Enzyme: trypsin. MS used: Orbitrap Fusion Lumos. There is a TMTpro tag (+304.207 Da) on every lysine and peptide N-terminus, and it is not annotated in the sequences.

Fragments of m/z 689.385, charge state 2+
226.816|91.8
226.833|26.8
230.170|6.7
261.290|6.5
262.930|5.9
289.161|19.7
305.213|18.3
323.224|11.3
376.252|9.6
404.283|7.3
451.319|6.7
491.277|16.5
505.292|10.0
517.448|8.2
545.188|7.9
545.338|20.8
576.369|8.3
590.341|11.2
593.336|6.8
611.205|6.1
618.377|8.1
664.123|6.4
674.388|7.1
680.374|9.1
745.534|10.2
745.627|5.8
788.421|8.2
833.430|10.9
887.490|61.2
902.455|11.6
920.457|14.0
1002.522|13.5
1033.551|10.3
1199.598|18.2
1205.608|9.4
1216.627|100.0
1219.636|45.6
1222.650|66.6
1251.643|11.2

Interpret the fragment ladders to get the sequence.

The precursor sits at m/z 689.385 with charge 2+, so the neutral mass is 1376.755 Da.

For the y series, read from the C-terminus and start from water plus a proton (19.018):
y 545.338: +526.320 = residues not identified by this step
y 674.388: +129.050 = E
y 788.421: +114.033 = N
y 887.490: +99.069 = V
y 1002.522: +115.032 = D
The gap from the last y ion to the whole peptide (MH+) is 375.24, which corresponds to A with the terminal +304.21

The b-ion series, read from the N-terminus, with a start of 1.007 (one proton):
b1 376.252: +375.245 = A with the terminal +304.21
b2 491.277: +115.025 = D
b3 590.341: +99.064 = V
b5 833.430: +243.089 = a gap that could be D + Q, or E + N, or G + W
b6 920.457: +87.027 = S
b7 1033.551: +113.094 = L/I
MH+ less water exceeds the last b ion by 326.20, corresponding to residues not identified by this step

These singly charged ions give only part of the sequence: ADVNESL[gap 326.20]. L = Leu or Ile.

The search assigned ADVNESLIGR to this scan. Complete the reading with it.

IGR accounts for the 326.20 gap (calc. 326.207).
Peptide mass: 1376.758 Da (calculated).

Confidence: 99%
Annotation:
mz,ion
305.213,tag ion
376.252,b1
491.277,b2
545.338,y5
590.341,b3
674.388,y6
680.374,prec-H2O^2
788.421,y7
833.430,b5
887.490,y8
902.455,b6-H2O
920.457,b6
1002.522,y9
1033.551,b7